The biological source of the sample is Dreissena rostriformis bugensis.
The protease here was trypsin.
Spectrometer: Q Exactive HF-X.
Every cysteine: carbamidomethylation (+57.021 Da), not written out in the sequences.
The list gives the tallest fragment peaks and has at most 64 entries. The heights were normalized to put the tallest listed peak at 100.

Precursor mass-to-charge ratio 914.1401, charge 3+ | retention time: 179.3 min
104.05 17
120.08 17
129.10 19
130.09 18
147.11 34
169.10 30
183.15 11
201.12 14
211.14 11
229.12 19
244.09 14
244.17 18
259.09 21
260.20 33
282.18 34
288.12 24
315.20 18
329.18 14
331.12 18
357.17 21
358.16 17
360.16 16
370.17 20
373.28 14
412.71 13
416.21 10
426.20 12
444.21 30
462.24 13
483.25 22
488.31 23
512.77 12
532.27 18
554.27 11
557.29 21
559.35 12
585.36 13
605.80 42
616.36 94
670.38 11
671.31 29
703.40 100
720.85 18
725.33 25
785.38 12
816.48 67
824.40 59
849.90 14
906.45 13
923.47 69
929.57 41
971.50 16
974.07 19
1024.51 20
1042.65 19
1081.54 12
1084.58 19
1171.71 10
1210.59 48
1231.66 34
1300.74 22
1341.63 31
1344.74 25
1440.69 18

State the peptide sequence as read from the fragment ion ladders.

The precursor at m/z 914.1401, charge 3+, has a neutral mass of 2739.398 Da.

Start at 19.018 (water plus a proton) and follow the y series from the C-terminus:
y1 147.11: +128.09 = K
y2 260.20: +113.09 = L/I
y3 373.28: +113.08 = L/I
y4 488.31: +115.03 = D
y5 559.35: +71.04 = A
y6 616.36: +57.01 = G
y7 703.40: +87.04 = S
y8 816.48: +113.08 = L/I
y9 929.57: +113.09 = L/I
y10 1042.65: +113.08 = L/I
y12 1300.74: +258.09 = a mass that would fit E + E
Last y ion to whole peptide (MH+): 1439.67 = a gap that this step does not resolve

b ladder (N-terminus first), start = proton (1.007):
b ion 554.27: +553.26 = a gap that this step does not resolve
b ion 725.33: +171.06 = a gap, perhaps G + N
b ion 824.40: +99.07 = V
b ion 923.47: +99.07 = V
b ion 1024.51: +101.04 = T
b ion 1081.54: +57.03 = G
b ion 1210.59: +129.05 = E
b ion 1341.63: +131.04 = M
b ion 1440.69: +99.06 = V

From these steps alone: [553.26][171.06]VVTGEMV[258.09]LLLSGADLLK. L stands for leucine or isoleucine, which have the same mass.

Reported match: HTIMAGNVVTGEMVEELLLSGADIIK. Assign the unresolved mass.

553.26 = HTIMA (calculated 553.268)
171.06 = GN (calculated 171.064)
258.09 = EE (calculated 258.085)
Its calculated mass is 2739.419 Da, and the precursor gives 2739.398.

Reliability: good, 90%
Fragment annotation: 104.05 imm(M), 129.10 y1-H2O, 130.09 y1-NH3, 147.11 y1, 201.12 int VT, 229.12 int VE, 244.09 int GAD, 259.09 int EE, 260.20 y2, 288.12 int TGE, 329.18 int LSGA, 331.12 int SGAD, 357.17 int GADI, 358.16 int VEE, 360.16 int EMV, 373.28 y3, 412.71 b8++, 462.24 b9++, 488.31 y4, 512.77 b10++, 532.27 b11-H2O++, 554.27 b5, 559.35 y5, 605.80 b12++, 616.36 y6, 671.31 b13++, 703.40 y7, 720.85 b14++, 725.33 b7, 785.38 b15++, 816.48 y8, 824.40 b8, 849.90 b16++, 923.47 b9, 929.57 y9, 1024.51 b10, 1042.65 y10, 1081.54 b11, 1210.59 b12, 1300.74 y12, 1341.63 b13, 1440.69 b14
Probable co-eluting peptide: NSPAIIFIDELDAIAPK (2+), giving 244.17 y2, 315.20 y3, 370.17 b4, 971.50 y9, 1231.66 y11, 1344.74 y12